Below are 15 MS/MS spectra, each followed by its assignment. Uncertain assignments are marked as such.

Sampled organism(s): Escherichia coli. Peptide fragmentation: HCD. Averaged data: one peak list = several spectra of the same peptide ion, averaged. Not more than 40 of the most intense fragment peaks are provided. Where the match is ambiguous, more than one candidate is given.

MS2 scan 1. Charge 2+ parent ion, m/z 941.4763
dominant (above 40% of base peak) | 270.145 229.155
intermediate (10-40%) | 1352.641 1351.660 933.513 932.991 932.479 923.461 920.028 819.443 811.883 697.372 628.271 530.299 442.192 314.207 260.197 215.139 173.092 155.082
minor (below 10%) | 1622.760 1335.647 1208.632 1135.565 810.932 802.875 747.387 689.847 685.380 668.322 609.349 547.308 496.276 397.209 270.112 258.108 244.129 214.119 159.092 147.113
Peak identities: y1 +K at 147.113; y2 +L at 260.197; y5 +ATD at 547.308; y7 +AE at 747.387; y14^2 at 819.443; b9 at 1135.565; b11 +AE at 1335.647; b11^2 at 668.322; b14 +ATD at 1622.760; b14^2 at 811.883; y14-17^2 at 810.932; b14-18^2 at 802.875; p-18^2 at 932.479; W immonium at 159.092; p-18^2 isotope at 932.991
Top hit: EDQRLWHAVAEATDLK
ID confidence: fairly high

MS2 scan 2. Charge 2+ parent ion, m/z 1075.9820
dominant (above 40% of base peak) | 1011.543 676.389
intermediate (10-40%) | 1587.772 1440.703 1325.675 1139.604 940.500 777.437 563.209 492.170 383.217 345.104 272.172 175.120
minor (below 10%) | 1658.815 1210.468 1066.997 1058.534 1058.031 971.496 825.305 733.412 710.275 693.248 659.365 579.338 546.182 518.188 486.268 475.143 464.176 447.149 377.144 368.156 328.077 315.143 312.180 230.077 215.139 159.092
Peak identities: y1 +R at 175.120; y2 +H at 312.180; y3 +A at 383.217; y5 +PV at 579.338; y6 +P at 676.389; y7 +T at 777.437; y8 +Y at 940.500; y9 +A at 1011.543; y10 +Q at 1139.604; y11 +W at 1325.675; y12 +D at 1440.703; y13 +F at 1587.772; y14 +A at 1658.815; y6-17 at 659.365; b3-18 at 328.077; b4-18 at 475.143; b5-18 at 546.182; b6-18 at 693.248; p-18^2 at 1066.997; internal WQ at 315.143; W immonium at 159.092
Top hit: DN[Deamidated]DFAFDWQAYTPPVAHR
ID confidence: high

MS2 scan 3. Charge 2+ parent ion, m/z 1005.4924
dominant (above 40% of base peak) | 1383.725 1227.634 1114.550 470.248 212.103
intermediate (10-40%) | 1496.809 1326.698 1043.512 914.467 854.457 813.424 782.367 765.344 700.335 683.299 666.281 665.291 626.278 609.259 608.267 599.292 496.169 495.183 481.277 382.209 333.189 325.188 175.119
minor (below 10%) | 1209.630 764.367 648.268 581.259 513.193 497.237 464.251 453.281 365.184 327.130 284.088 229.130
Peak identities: y1 +R at 175.119; y3 +GT at 333.189; y4 +H at 470.248; y5 +E at 599.292; y6 +T at 700.335; y7 +L at 813.424; y8 +T at 914.467; y9 +E at 1043.512; y10 +A at 1114.550; y11 +I at 1227.634; y12 +V at 1326.698; y13 +G at 1383.725; y14 +L at 1496.809; y11-18 at 1209.630; b3-18 at 284.088; b5-18 at 496.169; b8-18 at 765.344
Top hit: EGDPN[Deamidated]LGVIAETLTEHGTR
ID confidence: high

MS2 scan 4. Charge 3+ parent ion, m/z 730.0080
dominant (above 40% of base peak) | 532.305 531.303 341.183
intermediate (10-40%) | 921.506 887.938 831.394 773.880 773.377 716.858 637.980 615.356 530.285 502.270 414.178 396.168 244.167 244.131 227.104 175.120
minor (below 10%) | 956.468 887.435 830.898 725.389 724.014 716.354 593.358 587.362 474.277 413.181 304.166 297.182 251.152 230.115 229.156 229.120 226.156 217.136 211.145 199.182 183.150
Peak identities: y1 +R at 175.120; y4 +YVR at 593.358; y4^2 at 297.182; y7 +FTD at 956.468; y11^2 at 716.354; y12^2 +N[Deamidated] at 773.880; y13^2 +D at 831.394; y14^2 +L at 887.938; y15^3 +H at 637.980; b3 +EFH at 414.178; b3-18 at 396.168; p-18^3 at 724.014; y11^2 isotope at 716.858
Top hit: EFHLDN[Deamidated]PSQYFTDYVRR
ID confidence: fairly high

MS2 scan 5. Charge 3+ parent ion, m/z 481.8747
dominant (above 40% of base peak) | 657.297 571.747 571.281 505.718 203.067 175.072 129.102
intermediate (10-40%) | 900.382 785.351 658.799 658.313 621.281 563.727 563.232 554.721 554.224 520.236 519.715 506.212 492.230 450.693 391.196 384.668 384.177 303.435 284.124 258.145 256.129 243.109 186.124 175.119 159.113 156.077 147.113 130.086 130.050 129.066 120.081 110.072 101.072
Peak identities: y1 +R at 175.119; y3 +SE at 391.196; y4 +E at 520.236; y5 +H at 657.297; y6 +Q at 785.351; y7 +N[Deamidated] at 900.382; y7^2 at 450.693; y9^2 +NQ at 571.747; y10^2 +V at 621.281; b2 +DS at 203.067; y6-18^2 at 384.177; y6-17^2 at 384.668; y8-18^2 at 505.718; y8-17^2 at 506.212; y9-17^2 at 563.232; b3-18 at 284.124; a2 at 175.072; internal NQ at 243.109; Q immonium at 101.072; H immonium at 110.072; y9-17^2 isotope at 563.727
Top hit: DSVNQN[Deamidated]QHESER
ID confidence: fairly high

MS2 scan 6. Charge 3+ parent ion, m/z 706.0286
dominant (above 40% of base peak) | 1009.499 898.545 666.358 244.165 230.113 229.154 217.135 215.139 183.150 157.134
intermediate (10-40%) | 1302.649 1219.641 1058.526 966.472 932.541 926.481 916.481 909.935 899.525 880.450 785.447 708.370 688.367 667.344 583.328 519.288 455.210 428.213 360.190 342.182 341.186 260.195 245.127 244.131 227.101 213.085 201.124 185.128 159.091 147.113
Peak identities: y1 +K at 147.113; y2 +L at 260.195; y10 at 1302.649; y11^2 +L at 708.370; b9 at 1058.526
Top hit: EFDVPLLPFFMEEVYLK
ID confidence: fairly high

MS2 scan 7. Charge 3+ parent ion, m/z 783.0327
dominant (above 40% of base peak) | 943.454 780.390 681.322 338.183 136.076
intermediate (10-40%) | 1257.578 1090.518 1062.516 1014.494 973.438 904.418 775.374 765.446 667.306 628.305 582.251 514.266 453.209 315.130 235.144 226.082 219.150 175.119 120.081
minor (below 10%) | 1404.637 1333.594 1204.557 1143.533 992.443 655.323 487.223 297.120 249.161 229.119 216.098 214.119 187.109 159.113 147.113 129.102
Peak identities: y1 +R at 175.119; y2 +Y at 338.183; y3 +D at 453.209; y4 +E at 582.251; y5 +V at 681.322; y6 +V at 780.390; y7 +Y at 943.454; y8 +A at 1014.494; y9 +E at 1143.533; y10 +N at 1257.578; b4 at 514.266; b5 +N at 628.305; b6 +F at 775.374; b7 +E at 904.418; b9 +SV at 1090.518; b10 +N at 1204.557; b11 +E at 1333.594; b11^2 at 667.306; b12 +A at 1404.637; b8-18 at 973.438; b8-18^2 at 487.223; a9 at 1062.516; internal SV-28 at 159.113; internal SV at 187.109; internal VN at 214.119; internal VE at 229.119; internal NEA-18 at 297.120; internal NEA at 315.130; F immonium at 120.081; Y immonium at 136.076
Top hit: DRIENFESVNEAYVVEDYR
ID confidence: high

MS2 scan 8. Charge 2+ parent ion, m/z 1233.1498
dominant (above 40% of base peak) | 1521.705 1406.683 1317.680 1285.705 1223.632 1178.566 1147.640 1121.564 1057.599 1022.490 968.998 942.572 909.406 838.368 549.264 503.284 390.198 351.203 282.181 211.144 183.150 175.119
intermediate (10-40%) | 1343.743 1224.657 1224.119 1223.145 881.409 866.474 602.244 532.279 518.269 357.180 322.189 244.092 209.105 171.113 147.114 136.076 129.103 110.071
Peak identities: y1 +K at 147.114; b2 +EN at 244.092; b5 +TQE at 602.244; b7 +VH at 838.368; b8 +A at 909.406; b9 +I at 1022.490; b10 +V at 1121.564; b12 +PV at 1317.680; y1-18 at 129.103; a8 at 881.409; internal PIA at 282.181; internal HAI at 322.189; internal QEV at 357.180; internal PIASY at 532.279; H immonium at 110.071; Y immonium at 136.076
Top hit: ENTQEVHAIVPVPIASYLLN[Deamidated]EK
ID confidence: medium
Other contenders: EN[Deamidated]TQEVHAIVPVPIASYLLNEK [very low]
Positional isomers that this scan does not fully resolve.

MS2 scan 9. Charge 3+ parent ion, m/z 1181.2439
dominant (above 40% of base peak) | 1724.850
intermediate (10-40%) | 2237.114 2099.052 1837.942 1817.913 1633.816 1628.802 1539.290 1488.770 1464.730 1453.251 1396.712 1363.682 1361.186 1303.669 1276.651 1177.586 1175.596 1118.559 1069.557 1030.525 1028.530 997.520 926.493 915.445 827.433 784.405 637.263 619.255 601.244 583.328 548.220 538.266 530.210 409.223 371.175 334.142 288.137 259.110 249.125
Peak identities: y3 +YAR at 409.223; y4 +E at 538.266; y6 +FV at 784.405; y7 +M at 915.445; y8 +L at 1028.530; y9 +F at 1175.596; y10 +T at 1276.651; y11 +S at 1363.682; y12 +T at 1464.730; y14 +PY at 1724.850; y15 +L at 1837.942; y18 +GGF at 2099.052; y19^2 +H at 1118.559; y23^2 at 1303.669; y24^2 +N[Deamidated] at 1361.186; y25^2 +A at 1396.712; y27^2 +AI at 1488.770; y28^2 +T at 1539.290; b3 +EFG at 334.142; b18 at 1817.913; b2-18 at 259.110; b5-18 at 548.220; b6-18 at 619.255; a2 at 249.125
Top hit: EFGMTAIAN[Deamidated]GISLHGGFLPYTSTFLMFVEYAR
ID confidence: high

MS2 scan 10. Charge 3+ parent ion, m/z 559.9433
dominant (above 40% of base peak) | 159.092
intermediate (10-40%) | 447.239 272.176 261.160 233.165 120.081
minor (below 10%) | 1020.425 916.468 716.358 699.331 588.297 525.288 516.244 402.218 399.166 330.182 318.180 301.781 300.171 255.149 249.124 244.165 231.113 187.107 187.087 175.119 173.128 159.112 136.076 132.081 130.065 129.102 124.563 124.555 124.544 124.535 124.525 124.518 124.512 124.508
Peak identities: y2 +PK at 244.165; y5 +ENT at 588.297; y6 +Q at 716.358; y8 +SL at 916.468; b5 at 516.244; y1-18 at 129.102; y6-17 at 699.331; b4-18 at 399.166; a2 at 231.113; F immonium at 120.081
Top hit: E[Glu->pyro-Glu]FASVVM[Oxidation]SLQENTPK
ID confidence: fairly high

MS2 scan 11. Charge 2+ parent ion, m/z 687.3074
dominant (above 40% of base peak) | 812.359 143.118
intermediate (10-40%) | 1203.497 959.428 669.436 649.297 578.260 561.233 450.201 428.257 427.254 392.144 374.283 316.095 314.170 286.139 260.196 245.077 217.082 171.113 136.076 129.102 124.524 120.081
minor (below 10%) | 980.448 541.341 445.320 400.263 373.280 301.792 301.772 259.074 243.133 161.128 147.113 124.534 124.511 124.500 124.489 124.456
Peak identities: y1 +K at 147.113; y1-18 at 129.102; b2-18 at 259.074; b3-18 at 316.095; F immonium at 120.081
Top hit: EM[Oxidation]GLQEMTGFSK
ID confidence: low

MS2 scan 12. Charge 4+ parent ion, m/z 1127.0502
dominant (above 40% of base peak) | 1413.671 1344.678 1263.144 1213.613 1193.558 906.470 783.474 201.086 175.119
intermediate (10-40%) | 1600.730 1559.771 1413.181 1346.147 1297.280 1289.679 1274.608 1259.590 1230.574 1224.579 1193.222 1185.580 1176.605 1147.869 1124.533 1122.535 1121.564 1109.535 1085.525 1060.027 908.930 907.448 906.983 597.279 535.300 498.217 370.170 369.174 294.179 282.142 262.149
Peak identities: y1 +R at 175.119; y2 +S at 262.149; y16^2 at 906.983; y22^2 at 1185.580; y26^2 at 1413.671; y29^2 +DC[Carbamidomethyl]V at 1600.730; y32^3 +GLA at 1147.869; y33^3 +H at 1193.558; b2 +EA at 201.086; b11 at 1121.564; b17^2 at 908.930; y22-18^2 at 1176.605; b3-18 at 282.142; b5-18 at 498.217; b6-18 at 597.279; b20-17^2 at 1060.027; p-18^4 at 1122.535
Top hit: EAVESVLAQHGLADC[Carbamidomethyl]VHYVGQAVSGDRFVITAN[Deamidated]GQTVFSESR
ID confidence: low
Other contenders: EAVESVLAQ[Deamidated]HGLADC[Carbamidomethyl]VHYVGQAVSGDRFVITANGQTVFSESR [low]
Positional isomers that this scan does not fully resolve.

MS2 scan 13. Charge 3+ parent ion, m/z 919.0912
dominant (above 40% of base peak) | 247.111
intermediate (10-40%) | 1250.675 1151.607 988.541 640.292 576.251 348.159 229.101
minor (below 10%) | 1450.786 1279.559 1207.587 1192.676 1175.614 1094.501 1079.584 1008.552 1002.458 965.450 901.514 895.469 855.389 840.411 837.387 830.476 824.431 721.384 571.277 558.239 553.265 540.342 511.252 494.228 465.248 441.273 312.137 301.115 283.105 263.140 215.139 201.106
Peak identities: y2 +PM at 247.111; y3 +T at 348.159; y5 +PM at 576.251; b3 +EGN at 301.115; b5 +PI at 511.252; b6 +E at 640.292; b8 +SQ at 855.389; b9 +F at 1002.458; b11 +NY at 1279.559; y2-18 at 229.101; y5-18 at 558.239; b3-18 at 283.105; b5-17 at 494.228; internal TL at 215.139
Top hit: EGNPIESQFNYTLEAAQSSLPMTPM
ID confidence: fairly high

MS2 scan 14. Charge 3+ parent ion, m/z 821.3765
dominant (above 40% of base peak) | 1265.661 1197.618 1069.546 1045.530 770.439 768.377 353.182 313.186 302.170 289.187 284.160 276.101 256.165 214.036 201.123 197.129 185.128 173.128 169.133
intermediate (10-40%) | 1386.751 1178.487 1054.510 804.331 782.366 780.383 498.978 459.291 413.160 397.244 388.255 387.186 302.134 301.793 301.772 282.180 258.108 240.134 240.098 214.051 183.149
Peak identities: y2 +PC[Carbamidomethyl] at 276.101; y3 +H at 413.160; y6 +DIY at 804.331; y9 +C[Carbamidomethyl]TI at 1178.487; b2 +EQ at 258.108; b10 at 1054.510; b2-18 at 240.098; b3-18 at 353.182; b7-18 at 780.383
Top hit: EQLLENAAGQMVC[Carbamidomethyl]TIDIYHPC[Carbamidomethyl]
ID confidence: fairly high

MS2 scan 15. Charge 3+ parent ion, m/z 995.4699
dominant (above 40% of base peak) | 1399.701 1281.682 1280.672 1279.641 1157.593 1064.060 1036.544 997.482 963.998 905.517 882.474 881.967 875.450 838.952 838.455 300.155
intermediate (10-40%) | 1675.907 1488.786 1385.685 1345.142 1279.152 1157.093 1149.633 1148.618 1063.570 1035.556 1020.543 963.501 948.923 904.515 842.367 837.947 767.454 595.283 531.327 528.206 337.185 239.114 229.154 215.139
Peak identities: y5 at 531.327; y7 +HV at 767.454; y8 +H at 904.515; y9 +M at 1035.556; y10 +L at 1148.618; y11 +M at 1279.641; y15 at 1675.907; y15^2 at 838.455; y16^2 +S at 881.967; y17^2 +Y at 963.501; y19^2 +SL at 1063.570; y25-18^2 at 1399.701; internal AN[Deamidated]I at 300.155; y15^2 isotope at 838.952; y16^2 isotope at 882.474; y8 isotope at 905.517; y17^2 isotope at 963.998; y19^2 isotope at 1064.060; y10 isotope at 1149.633
Top hit: E[Glu->pyro-Glu]GIM[Oxidation]DEGESLYSPAN[Deamidated]IMLMHHVTAALR
ID confidence: fairly high